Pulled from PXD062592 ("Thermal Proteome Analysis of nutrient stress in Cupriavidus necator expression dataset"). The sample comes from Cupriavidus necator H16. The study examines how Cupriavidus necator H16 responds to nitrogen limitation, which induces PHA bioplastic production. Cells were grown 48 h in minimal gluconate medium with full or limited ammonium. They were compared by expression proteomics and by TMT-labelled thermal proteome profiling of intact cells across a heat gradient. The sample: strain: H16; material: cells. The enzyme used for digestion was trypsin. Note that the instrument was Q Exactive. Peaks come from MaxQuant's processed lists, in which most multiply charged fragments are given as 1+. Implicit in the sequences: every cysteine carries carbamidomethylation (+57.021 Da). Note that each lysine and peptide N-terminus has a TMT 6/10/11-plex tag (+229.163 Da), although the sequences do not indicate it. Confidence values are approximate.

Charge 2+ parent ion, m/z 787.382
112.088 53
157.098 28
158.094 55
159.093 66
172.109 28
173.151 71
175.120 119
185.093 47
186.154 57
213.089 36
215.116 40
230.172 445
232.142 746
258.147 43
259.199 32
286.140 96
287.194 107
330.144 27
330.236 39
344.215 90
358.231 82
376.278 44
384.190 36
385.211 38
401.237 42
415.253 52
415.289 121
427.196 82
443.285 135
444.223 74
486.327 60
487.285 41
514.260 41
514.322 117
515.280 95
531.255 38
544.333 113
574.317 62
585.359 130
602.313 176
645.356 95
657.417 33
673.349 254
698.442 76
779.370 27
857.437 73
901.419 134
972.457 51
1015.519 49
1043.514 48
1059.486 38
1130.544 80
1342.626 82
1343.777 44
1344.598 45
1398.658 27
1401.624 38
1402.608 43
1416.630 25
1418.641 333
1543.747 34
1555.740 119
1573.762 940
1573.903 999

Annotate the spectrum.
112.088 immonium R-17, 158.094 y1-17, 159.093 immonium W, 175.120 y1, 215.116 y2-17, 230.172 tag ion, 232.142 y2, 259.199 a1, 287.194 b1, 330.144 y3-17, 401.237 b2, 427.196 y4-17, 444.223 y4, 487.285 a3, 515.280 b3, 531.255 y5, 574.317 a4, 602.313 b4, 645.356 a5, 673.349 b5, 857.437 b7, 901.419 y8, 972.457 y9, 1015.519 a8, 1043.514 b8, 1059.486 y10, 1130.544 b9, 1342.626 b11, 1573.762 parent

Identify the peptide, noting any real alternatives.
GNNSAPSWSPDGR [99%]

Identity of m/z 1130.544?
The signal at m/z 1130.544 corresponds to b9, namely the first 9 residues (GNNSAPSWS), charge 1+.

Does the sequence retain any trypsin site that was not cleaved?
It has none.

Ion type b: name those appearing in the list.
b1, b2, b3, b4, b5, b7, b8, b9 and b11.